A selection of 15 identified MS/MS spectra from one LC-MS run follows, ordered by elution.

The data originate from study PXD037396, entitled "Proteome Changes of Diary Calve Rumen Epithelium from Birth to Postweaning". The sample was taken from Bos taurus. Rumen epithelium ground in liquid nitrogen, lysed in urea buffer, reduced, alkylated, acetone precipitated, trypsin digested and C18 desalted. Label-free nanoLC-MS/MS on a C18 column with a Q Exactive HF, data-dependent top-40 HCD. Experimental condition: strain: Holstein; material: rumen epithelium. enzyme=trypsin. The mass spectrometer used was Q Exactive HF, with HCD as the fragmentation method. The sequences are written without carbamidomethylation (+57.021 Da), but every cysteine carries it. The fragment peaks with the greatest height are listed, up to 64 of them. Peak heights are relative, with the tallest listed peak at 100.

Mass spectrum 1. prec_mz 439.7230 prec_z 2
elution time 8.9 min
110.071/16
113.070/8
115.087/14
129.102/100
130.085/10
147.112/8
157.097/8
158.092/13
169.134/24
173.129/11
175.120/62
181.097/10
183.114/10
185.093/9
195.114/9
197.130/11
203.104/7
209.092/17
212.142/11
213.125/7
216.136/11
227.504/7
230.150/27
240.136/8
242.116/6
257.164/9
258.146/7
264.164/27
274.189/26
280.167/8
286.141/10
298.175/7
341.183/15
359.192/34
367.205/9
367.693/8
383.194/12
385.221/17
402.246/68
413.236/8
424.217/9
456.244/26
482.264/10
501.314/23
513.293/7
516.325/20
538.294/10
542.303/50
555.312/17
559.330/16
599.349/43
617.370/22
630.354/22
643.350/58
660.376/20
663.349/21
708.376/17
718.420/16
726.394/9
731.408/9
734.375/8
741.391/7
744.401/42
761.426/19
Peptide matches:
#1 M[Oxidation]TEGAVVR [0.90]
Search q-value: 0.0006 | Precursor neutral mass: 877.431 Da | Stretches of unproven order: G4-V6
Annotation: 175.120 = y1; 274.189 = y2; 501.314 = y5; 630.354 = y6; 158.092 = y1-NH3; 185.093 = b2-CH4SO; 731.408 = y7; 257.164 = y2-NH3

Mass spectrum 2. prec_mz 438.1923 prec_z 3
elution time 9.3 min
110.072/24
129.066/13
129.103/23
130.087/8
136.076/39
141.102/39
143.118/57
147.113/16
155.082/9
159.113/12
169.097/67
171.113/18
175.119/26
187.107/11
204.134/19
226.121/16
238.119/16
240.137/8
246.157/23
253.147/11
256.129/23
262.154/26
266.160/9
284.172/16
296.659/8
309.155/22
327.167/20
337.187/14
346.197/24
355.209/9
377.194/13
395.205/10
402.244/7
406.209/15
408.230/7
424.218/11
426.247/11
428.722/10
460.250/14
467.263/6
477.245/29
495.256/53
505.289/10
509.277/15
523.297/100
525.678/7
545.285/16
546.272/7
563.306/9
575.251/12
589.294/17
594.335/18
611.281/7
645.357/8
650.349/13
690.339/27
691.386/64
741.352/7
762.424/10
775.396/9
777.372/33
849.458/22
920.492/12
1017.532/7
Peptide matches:
#1 YSCDHSTSLSR [0.90]
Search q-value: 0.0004 | Precursor neutral mass: 1311.555 Da | Stretches of unproven order: S2-H5, T7-L9
Annotation: 136.076 = imm(Y); 175.119 = y1; 262.154 = y2; 110.072 = imm(H); 650.349 = y6; 575.251 = y10(2+); 563.306 = y5

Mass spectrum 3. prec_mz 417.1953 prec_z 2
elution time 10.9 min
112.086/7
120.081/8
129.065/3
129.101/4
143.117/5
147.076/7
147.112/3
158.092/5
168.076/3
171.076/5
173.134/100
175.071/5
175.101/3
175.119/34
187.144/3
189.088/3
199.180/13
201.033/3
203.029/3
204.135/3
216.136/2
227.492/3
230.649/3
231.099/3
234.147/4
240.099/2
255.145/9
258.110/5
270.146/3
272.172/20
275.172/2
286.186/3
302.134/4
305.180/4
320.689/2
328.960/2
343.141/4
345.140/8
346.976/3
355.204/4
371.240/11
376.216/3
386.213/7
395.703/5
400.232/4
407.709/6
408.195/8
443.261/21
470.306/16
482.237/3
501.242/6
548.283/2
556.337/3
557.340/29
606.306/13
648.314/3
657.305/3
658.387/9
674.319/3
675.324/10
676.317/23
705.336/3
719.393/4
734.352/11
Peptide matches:
#1 QGFDNPR [0.90]
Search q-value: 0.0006 | Precursor neutral mass: 832.376 Da | Stretches of unproven order: none
Annotation: 175.119 = y1; 272.172 = y2; 255.145 = y2-NH3; 120.081 = imm(F); 408.195 = prec-H2O(2+); 112.086 = imm(R-NH3); 386.213 = y3; 501.242 = y4; 158.092 = a2; 168.076 = b2-H2O; 705.336 = y6; 648.314 = y5

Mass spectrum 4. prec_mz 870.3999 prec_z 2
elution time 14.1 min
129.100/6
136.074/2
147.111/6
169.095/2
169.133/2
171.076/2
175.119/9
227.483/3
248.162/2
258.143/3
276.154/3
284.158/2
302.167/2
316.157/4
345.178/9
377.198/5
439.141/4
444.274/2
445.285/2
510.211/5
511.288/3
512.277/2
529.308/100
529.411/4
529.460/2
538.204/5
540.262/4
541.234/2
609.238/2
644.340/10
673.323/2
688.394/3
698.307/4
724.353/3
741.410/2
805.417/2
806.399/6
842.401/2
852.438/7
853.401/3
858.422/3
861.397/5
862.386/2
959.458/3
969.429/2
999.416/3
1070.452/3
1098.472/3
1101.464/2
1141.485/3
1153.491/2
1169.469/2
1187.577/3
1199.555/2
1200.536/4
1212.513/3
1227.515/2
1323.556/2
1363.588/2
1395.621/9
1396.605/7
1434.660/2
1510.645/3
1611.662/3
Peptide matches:
#1 KTDPAEEDTNVYTEK [0.99]
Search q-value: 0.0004 | Precursor neutral mass: 1738.785 Da | Stretches of unproven order: P4-A5, E7-N10
Annotation: 1395.621 = y12; 345.178 = b3; 129.100 = y1-H2O; 147.111 = y1; 861.397 = prec-H2O(2+); 377.198 = y3; 698.307 = y12(2+); 540.262 = y4; 1200.536 = b11; 1611.662 = y14; 258.143 = y2-H2O; 1098.472 = y9; 276.154 = y2; 1510.645 = y13; 136.074 = imm(Y); 969.429 = b9-H2O; 1363.588 = b12; 1101.464 = b10; 541.234 = y9-NH3(2+); 1227.515 = y10

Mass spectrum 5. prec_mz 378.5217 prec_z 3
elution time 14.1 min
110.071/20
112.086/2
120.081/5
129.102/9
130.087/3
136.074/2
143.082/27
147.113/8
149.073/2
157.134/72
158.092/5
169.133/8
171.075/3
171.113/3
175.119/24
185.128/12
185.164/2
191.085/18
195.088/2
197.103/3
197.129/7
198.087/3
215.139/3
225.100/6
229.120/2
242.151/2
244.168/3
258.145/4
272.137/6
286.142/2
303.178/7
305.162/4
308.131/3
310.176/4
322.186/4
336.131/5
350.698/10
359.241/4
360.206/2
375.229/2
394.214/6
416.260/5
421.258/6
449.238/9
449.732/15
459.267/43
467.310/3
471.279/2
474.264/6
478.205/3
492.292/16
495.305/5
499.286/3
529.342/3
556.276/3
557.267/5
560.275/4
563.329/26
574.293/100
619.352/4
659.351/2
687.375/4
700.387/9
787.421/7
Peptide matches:
#1 SMQSHAAVFR [0.99]
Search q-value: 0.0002 | Precursor neutral mass: 1132.543 Da | Stretches of unproven order: S1-Q3
Annotation: 563.329 = y5; 175.119 = y1; 110.071 = imm(H); 191.085 = a2; 492.292 = y4; 449.732 = y8-NH3(2+); 350.698 = y6(2+); 700.387 = y6; 449.238 = y8-H2O(2+); 787.421 = y7; 421.258 = y3; 394.214 = y7(2+); 158.092 = y1-NH3; 120.081 = imm(F); 305.162 = y2-NH3; 322.186 = y2; 112.086 = imm(R-NH3); 242.151 = int AAV

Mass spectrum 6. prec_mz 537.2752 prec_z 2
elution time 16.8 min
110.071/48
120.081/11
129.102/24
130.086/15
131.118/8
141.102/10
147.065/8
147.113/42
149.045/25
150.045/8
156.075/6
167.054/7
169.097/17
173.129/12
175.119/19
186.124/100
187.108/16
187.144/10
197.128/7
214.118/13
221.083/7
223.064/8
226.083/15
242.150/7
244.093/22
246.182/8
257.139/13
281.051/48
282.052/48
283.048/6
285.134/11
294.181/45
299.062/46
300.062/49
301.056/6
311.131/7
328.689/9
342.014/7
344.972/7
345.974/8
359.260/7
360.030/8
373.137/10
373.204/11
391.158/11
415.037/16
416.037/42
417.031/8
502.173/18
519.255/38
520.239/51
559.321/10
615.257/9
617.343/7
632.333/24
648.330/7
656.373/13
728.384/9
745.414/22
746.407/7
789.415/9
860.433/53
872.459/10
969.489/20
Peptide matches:
#1 NVDQEELVK [0.99]
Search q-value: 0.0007 | Precursor neutral mass: 1072.536 Da | Stretches of unproven order: N1-V2
Annotation: 186.124 = a2; 860.433 = y7; 147.113 = y1; 129.102 = y1-H2O; 745.414 = y6; 502.173 = int DQEE; 130.086 = y1-NH3; 214.118 = b2; 373.204 = y6(2+); 373.137 = int DQE; 728.384 = y6-NH3; 246.182 = y2; 359.260 = y3; 311.131 = b3-H2O; 617.343 = y5

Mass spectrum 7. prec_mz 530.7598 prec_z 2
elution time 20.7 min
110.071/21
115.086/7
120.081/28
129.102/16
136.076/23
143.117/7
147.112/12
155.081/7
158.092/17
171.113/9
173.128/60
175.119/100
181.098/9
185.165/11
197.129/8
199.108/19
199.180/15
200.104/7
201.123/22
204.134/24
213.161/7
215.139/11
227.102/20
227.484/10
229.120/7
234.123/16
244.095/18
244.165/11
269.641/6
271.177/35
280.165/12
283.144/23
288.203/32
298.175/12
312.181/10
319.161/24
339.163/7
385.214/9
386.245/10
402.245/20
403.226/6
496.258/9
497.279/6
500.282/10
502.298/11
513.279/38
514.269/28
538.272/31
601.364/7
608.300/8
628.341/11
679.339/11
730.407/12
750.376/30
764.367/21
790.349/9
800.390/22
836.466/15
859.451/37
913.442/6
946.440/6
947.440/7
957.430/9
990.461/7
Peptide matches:
#1 FYAAYGSGPK [0.90]
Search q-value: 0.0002 | Precursor neutral mass: 1059.505 Da | Stretches of unproven order: Y5-G8
Annotation: 750.376 = y8; 120.081 = imm(F); 136.076 = imm(Y); 283.144 = a2; 129.102 = y1-H2O; 147.112 = y1; 244.165 = y2; 679.339 = y7; 608.300 = y6; 913.442 = y9
Apparently also in the isolation window: NFGDQPDIR (2+, m/z 531.25): 175.119 = y1; 288.203 = y2; 403.226 = y3; 500.282 = y4; 628.341 = y5; 800.390 = y7

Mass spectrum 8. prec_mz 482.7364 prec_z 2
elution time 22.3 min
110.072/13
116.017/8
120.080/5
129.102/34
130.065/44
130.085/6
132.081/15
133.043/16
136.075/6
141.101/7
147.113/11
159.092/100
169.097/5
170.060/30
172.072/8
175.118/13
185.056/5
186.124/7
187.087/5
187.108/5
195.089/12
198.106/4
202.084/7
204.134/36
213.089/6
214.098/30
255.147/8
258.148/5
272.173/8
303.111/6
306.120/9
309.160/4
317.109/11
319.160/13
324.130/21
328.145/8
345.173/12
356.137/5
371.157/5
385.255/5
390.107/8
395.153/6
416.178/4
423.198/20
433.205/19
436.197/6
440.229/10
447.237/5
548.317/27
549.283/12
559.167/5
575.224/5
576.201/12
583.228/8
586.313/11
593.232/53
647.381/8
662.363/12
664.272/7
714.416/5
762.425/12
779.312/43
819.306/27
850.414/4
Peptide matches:
#1 NGMLICTR [0.90]
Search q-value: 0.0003 | Precursor neutral mass: 963.458 Da | Stretches of unproven order: C6-T7
Annotation: 133.043 = imm(C(cam)); 175.118 = y1; 549.283 = y4; 662.363 = y5; 172.072 = b2; 436.197 = y3; 303.111 = b3; 850.414 = y7
Apparently also in the isolation window: WWCNDGK (2+, m/z 483.20): 147.113 = y1; 204.134 = y2; 319.160 = y3; 433.205 = y4; 593.232 = y5; 779.312 = y6

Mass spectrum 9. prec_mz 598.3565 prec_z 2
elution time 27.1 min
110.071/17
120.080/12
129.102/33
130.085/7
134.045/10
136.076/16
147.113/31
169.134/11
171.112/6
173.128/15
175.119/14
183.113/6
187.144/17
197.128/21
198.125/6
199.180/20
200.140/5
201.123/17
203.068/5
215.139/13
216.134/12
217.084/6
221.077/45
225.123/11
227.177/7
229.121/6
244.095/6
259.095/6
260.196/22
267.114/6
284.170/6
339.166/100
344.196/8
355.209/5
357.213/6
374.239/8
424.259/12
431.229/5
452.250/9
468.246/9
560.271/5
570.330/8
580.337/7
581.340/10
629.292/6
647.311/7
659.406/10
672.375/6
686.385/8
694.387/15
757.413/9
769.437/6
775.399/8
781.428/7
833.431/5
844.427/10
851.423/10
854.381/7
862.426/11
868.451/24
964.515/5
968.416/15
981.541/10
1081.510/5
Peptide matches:
#1 IFLTISFGGIK [0.90]
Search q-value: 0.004 | Precursor neutral mass: 1194.698 Da | Stretches of unproven order: I1-L3, T4-G9
Annotation: 129.102 = y1-H2O; 147.113 = y1; 260.196 = y2; 120.080 = imm(F); 374.239 = b3; 130.085 = y1-NH3; 357.213 = y4-NH3

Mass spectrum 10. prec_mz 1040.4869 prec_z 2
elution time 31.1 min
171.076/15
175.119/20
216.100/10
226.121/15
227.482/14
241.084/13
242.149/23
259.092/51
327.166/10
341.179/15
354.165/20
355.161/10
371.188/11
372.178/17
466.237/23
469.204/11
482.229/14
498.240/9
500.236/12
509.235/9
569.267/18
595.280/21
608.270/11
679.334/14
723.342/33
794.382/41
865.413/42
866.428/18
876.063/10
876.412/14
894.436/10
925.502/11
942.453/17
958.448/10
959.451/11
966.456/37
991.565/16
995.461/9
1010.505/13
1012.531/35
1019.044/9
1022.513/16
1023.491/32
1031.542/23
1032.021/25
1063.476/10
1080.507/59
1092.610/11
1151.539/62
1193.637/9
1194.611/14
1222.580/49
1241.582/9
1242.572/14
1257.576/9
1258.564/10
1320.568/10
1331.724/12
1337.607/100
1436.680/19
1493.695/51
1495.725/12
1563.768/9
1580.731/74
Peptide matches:
#1 EELQSGVDAANTAAQEYQR [0.99]
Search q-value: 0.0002 | Precursor neutral mass: 2078.959 Da | Stretches of unproven order: Y17-Q18
Annotation: 1337.607 = y12; 1580.731 = y15; 1151.539 = y10; 1080.507 = y9; 1493.695 = y14; 259.092 = b2; 1222.580 = y11; 865.413 = y7; 794.382 = y6; 966.456 = y8; 723.342 = y5; 466.237 = y3; 242.149 = int LQ; 595.280 = y4; 175.119 = y1; 354.165 = b3-H2O; 1436.680 = y13; 372.178 = b3; 482.229 = b4-H2O; 241.084 = b2-H2O; 500.236 = b4; 1063.476 = y9-NH3; 216.100 = int QS

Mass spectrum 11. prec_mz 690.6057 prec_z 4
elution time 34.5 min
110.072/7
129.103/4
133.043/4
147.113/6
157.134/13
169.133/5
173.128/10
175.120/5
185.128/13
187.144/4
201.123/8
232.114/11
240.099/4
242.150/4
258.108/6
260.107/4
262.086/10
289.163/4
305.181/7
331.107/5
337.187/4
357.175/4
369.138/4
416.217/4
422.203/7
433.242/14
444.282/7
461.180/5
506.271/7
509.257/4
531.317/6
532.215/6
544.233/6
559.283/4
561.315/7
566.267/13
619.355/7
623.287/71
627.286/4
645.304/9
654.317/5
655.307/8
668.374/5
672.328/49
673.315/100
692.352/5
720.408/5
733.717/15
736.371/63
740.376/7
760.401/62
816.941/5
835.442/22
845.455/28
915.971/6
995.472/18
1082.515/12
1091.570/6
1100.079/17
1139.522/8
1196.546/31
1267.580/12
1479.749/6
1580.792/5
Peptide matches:
#1 ISTCVPGTLHITPNTEQELHSPTVK [0.90]
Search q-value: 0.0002 | Precursor neutral mass: 2758.394 Da | Stretches of unproven order: I1-S2, T3-V5, P6-L9, H10-I11, P13-L19, P22-V24
Annotation: 1100.079 = y20(2+); 733.717 = y20(3+); 173.128 = a2; 201.123 = b2; 740.376 = y13(2+); 444.282 = y4; 110.072 = imm(H); 531.317 = y5; 147.113 = y1; 1479.749 = y13; 1091.570 = y20-NH3(2+); 915.971 = y16(2+); 668.374 = y6; 1580.792 = y14; 129.103 = y1-H2O; 133.043 = imm(C(cam))

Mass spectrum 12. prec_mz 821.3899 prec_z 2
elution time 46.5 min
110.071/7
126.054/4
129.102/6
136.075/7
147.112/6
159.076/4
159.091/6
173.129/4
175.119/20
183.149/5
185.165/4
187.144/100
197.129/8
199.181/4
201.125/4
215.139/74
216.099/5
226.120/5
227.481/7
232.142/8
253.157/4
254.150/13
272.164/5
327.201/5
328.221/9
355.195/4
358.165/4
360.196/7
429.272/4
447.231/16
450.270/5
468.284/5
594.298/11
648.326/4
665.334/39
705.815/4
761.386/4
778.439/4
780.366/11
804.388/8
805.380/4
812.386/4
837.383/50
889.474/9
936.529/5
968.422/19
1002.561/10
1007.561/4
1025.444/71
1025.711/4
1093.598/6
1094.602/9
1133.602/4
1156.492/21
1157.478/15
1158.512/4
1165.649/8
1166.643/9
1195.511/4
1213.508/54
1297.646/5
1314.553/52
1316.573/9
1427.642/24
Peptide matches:
#1 TILTGMGMGDAFSQGR [0.99]
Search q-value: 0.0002 | Precursor neutral mass: 1640.765 Da | Stretches of unproven order: T1-I2
Annotation: 187.144 = a2; 215.139 = b2; 1025.444 = y10; 1213.508 = y12; 1314.553 = y13; 837.383 = y8; 665.334 = y6; 1427.642 = y14; 1156.492 = y11; 175.119 = y1; 968.422 = y9; 447.231 = y4; 780.366 = y7; 594.298 = y5; 328.221 = b3; 197.129 = b2-H2O; 232.142 = y2; 360.196 = y3; 216.099 = int SQ; 468.284 = b5-H2O; 429.272 = b4; 159.076 = int TG; 812.386 = prec-H2O(2+); 705.815 = y14-NH3(2+); 1195.511 = y12-H2O

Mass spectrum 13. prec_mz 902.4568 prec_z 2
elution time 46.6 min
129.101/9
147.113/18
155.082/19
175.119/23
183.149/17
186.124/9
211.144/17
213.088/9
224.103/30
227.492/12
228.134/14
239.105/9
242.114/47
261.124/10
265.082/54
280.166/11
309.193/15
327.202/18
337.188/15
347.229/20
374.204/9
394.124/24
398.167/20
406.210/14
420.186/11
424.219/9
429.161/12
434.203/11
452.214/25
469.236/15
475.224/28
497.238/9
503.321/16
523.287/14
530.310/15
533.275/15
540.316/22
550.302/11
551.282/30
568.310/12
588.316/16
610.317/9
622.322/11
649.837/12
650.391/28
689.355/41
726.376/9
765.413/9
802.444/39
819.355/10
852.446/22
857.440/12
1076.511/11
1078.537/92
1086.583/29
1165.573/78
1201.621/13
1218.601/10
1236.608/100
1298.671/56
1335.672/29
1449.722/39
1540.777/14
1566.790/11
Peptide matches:
#1 GPSLNVASPESDFGVSLK [0.99]
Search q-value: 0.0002 | Precursor neutral mass: 1802.899 Da | Stretches of unproven order: G1-P2, P9-E10, G14-V15, S16-L17
Annotation: 1236.608 = y12; 1078.537 = y10; 1165.573 = y11; 242.114 = b3; 1449.722 = y14; 224.103 = b3-H2O; 551.282 = b6-NH3; 1335.672 = y13; 650.391 = y6; 452.214 = b5-NH3; 540.316 = a6; 852.446 = y8; 347.229 = y3; 155.082 = b2; 327.202 = int LNV; 147.113 = y1; 503.321 = y5; 337.188 = b4-H2O; 469.236 = b5; 228.134 = int LN; 429.161 = int PESD; 568.310 = b6; 622.322 = b7-NH3; 550.302 = b6-H2O; 1218.601 = y12-H2O; 726.376 = b8; 765.413 = y7; 129.101 = y1-H2O

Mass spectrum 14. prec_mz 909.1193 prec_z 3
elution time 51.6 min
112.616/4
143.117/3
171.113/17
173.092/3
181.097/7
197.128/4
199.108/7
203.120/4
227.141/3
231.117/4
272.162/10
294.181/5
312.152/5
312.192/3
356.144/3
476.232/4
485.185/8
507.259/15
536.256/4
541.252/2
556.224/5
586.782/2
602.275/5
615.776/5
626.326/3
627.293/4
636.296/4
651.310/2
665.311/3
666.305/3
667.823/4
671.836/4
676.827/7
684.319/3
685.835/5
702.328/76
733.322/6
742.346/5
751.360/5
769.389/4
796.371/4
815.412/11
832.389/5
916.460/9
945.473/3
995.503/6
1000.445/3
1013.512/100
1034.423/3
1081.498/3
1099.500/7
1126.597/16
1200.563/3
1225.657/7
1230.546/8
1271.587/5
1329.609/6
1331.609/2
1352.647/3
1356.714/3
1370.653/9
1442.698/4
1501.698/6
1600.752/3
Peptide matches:
#1 VATPVDWKNGDSVMVLPTIPEEEAK [0.90]
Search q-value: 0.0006 | Precursor neutral mass: 2724.336 Da | Stretches of unproven order: V1-A2, P4-W7, K8-V13, P20-E21, E22-K25
Annotation: 1013.512 = y9; 702.328 = y6; 171.113 = b2; 1126.597 = y10; 507.259 = y9(2+); 815.412 = y7; 272.162 = b3; 916.460 = y8; 485.185 = int PEEE; 199.108 = int TP; 676.827 = b13-NH3(2+); 1225.657 = y11; 181.097 = int TP-H2O; 995.503 = y9-H2O; 294.181 = int LPT-H2O; 312.152 = int PVD; 742.346 = b14-NH3(2+); 556.224 = int PEEEA; 231.117 = int VM; 769.389 = b7; 476.232 = y4; 203.120 = int VM-CO; 627.293 = b12-NH3(2+); 197.128 = int PV; 626.326 = int PVDWK; 1352.647 = b13-NH3; 684.319 = y6-H2O; 356.144 = int PEE; 1356.714 = y12; 312.192 = int LPT; 143.117 = a2; 173.092 = int AT

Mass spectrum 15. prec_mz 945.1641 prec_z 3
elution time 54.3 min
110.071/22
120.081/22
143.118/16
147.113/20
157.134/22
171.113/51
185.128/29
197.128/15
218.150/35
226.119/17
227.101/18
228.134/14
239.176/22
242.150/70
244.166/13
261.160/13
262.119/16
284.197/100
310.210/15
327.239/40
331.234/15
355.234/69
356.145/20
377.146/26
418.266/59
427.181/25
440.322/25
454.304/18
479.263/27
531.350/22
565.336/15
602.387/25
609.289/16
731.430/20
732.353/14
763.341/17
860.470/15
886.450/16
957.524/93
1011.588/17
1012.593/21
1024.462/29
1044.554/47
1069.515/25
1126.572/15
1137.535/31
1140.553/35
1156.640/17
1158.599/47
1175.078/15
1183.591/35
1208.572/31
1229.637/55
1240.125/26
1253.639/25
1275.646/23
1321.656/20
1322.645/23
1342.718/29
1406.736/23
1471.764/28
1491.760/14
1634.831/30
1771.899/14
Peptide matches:
#1 LGLALNFSVFHYEIANSPEEAISLAK [0.99]
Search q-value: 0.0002 | Precursor neutral mass: 2832.470 Da | Stretches of unproven order: L1-G2, F7-F10
Annotation: 284.197 = b3; 957.524 = y9; 242.150 = int GLA; 355.234 = b4; 418.266 = y4; 1229.637 = y12; 171.113 = b2; 1044.554 = y10; 1158.599 = y11; 327.239 = a4; 1183.591 = y21(2+); 218.150 = y2; 1634.831 = y15; 1342.718 = y13; 185.128 = int LA; 1471.764 = y14; 479.263 = y9(2+); 1240.125 = y22(2+); 602.387 = y6; 427.181 = int PEEA; 1275.646 = y23(2+); 157.134 = int LA-CO; 120.081 = imm(F); 531.350 = y5; 110.071 = imm(H); 731.430 = y7; 356.145 = int PEE; 147.113 = y1; 227.101 = int PE; 143.118 = a2; 262.119 = int NF; 886.450 = y16(2+); 1175.078 = y21-NH3(2+); 1126.572 = y20(2+); 331.234 = y3; 565.336 = b6-NH3; 860.470 = y8; 1771.899 = y16; 228.134 = int LN; 1491.760 = b13